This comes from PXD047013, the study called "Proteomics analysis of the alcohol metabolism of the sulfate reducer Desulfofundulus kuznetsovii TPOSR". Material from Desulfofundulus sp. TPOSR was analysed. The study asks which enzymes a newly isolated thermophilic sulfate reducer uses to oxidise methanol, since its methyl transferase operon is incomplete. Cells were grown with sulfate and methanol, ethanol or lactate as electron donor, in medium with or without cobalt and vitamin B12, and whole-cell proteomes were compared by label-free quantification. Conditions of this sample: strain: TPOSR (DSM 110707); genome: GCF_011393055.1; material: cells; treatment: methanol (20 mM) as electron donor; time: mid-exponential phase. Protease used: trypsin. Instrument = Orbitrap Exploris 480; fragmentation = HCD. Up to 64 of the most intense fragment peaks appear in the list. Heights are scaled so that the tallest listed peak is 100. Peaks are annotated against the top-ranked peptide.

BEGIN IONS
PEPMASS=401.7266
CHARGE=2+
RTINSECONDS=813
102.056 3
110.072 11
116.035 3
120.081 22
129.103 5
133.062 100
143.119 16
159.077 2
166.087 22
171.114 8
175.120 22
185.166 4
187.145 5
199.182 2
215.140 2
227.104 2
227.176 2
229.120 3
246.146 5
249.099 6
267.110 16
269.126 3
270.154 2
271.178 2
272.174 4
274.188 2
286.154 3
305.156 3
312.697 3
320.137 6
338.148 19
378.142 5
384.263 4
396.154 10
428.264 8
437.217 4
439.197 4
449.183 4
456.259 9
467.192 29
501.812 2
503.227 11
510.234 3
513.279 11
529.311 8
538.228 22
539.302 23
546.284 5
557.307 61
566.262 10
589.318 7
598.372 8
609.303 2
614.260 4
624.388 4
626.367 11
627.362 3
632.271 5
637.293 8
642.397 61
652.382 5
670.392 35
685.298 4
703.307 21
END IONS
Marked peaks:
| m/z | ion |
|---|---|
| 102.056 | a1 |
| 116.035 | y1-NH3 |
| 133.062 | y1 |
| 229.120 | y2-NH3 |
| 246.146 | y2 |
| 269.126 | b2-NH3 |
| 270.154 | b5-H2O²⁺ |
| 286.154 | b2 |
| 428.264 | a4 |
| 456.259 | b4 |
| 529.311 | a5 |
| 539.302 | b5-H2O |
| 557.307 | b5 |
| 642.397 | a6 |
| 652.382 | b6-H2O |
| 670.392 | b6 |
Rank 1: ERGITIN
Probability correct: 90%
Alternative assignments: nothing close
PTMs: none
Chemical formula: C33H59N11O12
Calculated mass: 801.4345 Da
Precursor mass error: +5.2 ppm
Explained intensity: 46%
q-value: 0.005
Observed mass: 801.439 Da
Peptide ends: one end was not made by the enzyme
Residues the ladder does not order: E1-R2, G3-I4